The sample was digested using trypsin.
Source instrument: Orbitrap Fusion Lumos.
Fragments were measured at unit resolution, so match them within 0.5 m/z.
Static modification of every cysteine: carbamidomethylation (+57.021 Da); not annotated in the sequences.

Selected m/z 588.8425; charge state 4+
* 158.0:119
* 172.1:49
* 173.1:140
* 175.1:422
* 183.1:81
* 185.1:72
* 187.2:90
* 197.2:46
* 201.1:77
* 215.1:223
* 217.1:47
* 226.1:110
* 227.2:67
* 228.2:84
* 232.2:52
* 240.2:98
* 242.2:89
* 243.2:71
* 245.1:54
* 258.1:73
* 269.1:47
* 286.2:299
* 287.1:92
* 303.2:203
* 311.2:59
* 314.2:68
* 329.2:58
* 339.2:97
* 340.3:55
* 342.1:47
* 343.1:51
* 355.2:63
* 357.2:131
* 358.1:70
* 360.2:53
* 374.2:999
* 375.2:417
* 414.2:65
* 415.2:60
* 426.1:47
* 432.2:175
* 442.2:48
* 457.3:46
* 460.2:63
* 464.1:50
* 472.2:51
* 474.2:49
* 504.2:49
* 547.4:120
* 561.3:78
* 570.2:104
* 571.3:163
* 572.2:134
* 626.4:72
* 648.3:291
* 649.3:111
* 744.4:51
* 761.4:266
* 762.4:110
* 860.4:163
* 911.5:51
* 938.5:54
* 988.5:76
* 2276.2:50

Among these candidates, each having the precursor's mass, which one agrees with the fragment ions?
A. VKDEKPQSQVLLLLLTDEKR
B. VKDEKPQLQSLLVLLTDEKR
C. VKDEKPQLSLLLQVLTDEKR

It's C: VKDEKPQLSLLLQVLTDEKR. Match counts for b and y ions: 15 for A, 15 for B and 20 for C.

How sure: 0.99
Fragment ions: y1-NH3 = 158.0, b3++ = 172.1, y1 = 175.1, y3++ = 217.1, b2 = 228.2, y2-NH3 = 286.2, y2 = 303.2, b3 = 343.1, b10-H2O+++ = 374.2, y3-H2O = 414.2, y3 = 432.2, b4 = 472.2, y4 = 547.4, b10++ = 570.2, b11++ = 626.4, y5 = 648.3, y5 iso1 = 649.3, y6-NH3 = 744.4, y6 = 761.4, y6 iso1 = 762.4, y7 = 860.4, b8 = 938.5, y8 = 988.5